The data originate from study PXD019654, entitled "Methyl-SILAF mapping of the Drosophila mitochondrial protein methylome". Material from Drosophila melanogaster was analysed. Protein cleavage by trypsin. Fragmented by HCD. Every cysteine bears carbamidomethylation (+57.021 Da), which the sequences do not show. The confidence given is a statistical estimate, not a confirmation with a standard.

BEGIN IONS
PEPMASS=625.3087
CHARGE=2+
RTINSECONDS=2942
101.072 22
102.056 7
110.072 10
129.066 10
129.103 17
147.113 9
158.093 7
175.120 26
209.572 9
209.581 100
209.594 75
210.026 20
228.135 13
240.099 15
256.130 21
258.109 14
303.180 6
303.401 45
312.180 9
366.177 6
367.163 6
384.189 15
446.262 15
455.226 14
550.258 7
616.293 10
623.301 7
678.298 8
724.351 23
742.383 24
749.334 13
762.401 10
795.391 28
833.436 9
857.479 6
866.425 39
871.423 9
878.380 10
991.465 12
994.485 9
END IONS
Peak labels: 866.43 [y8]; 795.39 [y7]; 175.12 [y1]; 724.35 [y6]; 101.07 [imm. Q]; 256.13 [b2]; 384.19 [b3]; 455.23 [b4]; 228.14 [a2]; 110.07 [imm. H]; 994.49 [y9]; 312.18 [y2]; 623.30 [y5]; 158.09 [y1-NH3]; 367.16 [b3-NH3]; 366.18 [b3-H2O]
Interpretation: [Formyl]-NLQAATSSHHR
Certainty: probable, 85%
Modifications: formylation on the N-terminus
Theoretical neutral mass: 1248.5959 Da
Precursor error: +5.5 ppm
Matched intensity: 36%
Bond coverage: 7 of 10
Neutral mass: 1248.603 Da
Stretches of unproven order: N1-L2, S7-H9